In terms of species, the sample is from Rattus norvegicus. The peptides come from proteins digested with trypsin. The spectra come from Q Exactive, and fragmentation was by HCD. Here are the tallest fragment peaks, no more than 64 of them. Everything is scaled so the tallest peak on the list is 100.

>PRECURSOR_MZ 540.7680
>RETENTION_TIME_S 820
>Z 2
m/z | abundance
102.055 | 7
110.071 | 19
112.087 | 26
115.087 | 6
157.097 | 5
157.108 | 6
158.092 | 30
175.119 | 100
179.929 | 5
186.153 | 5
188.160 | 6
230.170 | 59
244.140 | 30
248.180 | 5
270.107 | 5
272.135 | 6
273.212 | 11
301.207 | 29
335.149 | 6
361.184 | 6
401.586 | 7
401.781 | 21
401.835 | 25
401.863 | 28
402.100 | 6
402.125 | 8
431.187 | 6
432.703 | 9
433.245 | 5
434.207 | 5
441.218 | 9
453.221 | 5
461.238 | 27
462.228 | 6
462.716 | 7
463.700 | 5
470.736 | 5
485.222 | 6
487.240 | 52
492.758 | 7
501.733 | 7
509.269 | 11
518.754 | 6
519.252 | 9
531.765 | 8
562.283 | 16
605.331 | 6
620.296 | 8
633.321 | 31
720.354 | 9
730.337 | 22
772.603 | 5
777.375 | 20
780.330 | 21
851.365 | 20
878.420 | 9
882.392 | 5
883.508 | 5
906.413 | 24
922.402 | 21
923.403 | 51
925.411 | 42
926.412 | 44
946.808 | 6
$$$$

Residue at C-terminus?
Arginine, symbol R.

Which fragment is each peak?
y1 = 175.12 | cleaved tag = 230.17 | b4 = 633.32 | y1-NH3 = 158.09 | b1 = 301.21 | b2 = 461.24 | R-NH3 immonium = 112.09 | b7 = 906.41 | y7 = 780.33 | b6 = 777.38 | b3 = 562.28 | a1 = 273.21 | a7 = 878.42 | b5 = 720.35 | y5 = 519.25 | precursor-H2O 2+ = 531.77 | y6 = 620.30 | E immonium = 102.06 | y4-NH3 = 431.19 | y1-H2O = 157.11 | a4 = 605.33 | y3 = 361.18 | a2 = 433.25

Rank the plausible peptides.
1. (+229.16)-AC(+57.02)TASGER - secure, 99%

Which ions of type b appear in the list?
b1, b2, b3, b4, b5, b6 and b7.

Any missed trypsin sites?
No, none.

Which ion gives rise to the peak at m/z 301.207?
The m/z 301.207 peak is b1, meaning the first residue (A), charge 1+.

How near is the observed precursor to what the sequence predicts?
That is an error of -1.7 ppm, since the calculated m/z is 540.7689.